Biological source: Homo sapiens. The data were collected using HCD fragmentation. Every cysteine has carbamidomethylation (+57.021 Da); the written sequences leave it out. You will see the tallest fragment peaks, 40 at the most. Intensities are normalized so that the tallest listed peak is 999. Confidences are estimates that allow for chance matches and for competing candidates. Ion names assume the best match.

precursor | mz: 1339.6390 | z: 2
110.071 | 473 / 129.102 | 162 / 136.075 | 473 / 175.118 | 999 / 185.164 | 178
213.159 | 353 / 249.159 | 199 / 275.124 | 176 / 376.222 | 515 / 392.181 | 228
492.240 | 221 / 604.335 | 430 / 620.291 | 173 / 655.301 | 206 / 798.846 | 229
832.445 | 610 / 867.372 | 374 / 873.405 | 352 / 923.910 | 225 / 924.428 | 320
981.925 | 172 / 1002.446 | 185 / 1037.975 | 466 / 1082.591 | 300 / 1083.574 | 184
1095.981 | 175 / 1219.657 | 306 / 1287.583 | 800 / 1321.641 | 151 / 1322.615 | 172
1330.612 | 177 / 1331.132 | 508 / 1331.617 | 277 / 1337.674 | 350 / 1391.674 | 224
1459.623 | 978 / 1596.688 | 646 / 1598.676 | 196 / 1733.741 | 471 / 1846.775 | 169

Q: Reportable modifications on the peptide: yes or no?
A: No modification to report.

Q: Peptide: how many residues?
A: It contains 23 residues.

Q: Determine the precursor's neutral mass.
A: Neutral mass = 2 × (m/z − 1.00728) = 2677.263 Da.

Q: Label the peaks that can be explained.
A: 110.07 = H immonium, 136.08 = Y immonium, 175.12 = y1, 185.16 = a2, 213.16 = b2, 275.12 = HH internal, 376.22 = b3, 392.18 = YID internal, 492.24 = y4, 604.34 = b5, 655.30 = y5, 798.85 = y14++, 832.45 = b7, 867.37 = y15++, 873.41 = y7, 923.91 = y16++, 1002.45 = y8, 1037.98 = y18++, 1082.59 = b9, 1219.66 = b10, 1287.58 = y11, 1330.61 = precursor-H2O++, 1331.13 = precursor-NH3++, 1391.67 = b12, 1459.62 = y13, 1596.69 = y14, 1733.74 = y15

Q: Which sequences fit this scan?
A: VLYIDIDIHHGDGVEEAFYTTDR
Certainty: 0.99

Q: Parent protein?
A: Histone deacetylase 1 (HDAC1, Q13547), residues 170 to 192; number of other genes with the same peptide: 1.

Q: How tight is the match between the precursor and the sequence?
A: We calculate m/z 1339.6403, so the error is -1.0 ppm.

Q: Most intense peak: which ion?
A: The peak at m/z 175.118 comes from y1, that is, the last residue (R), charge 1+.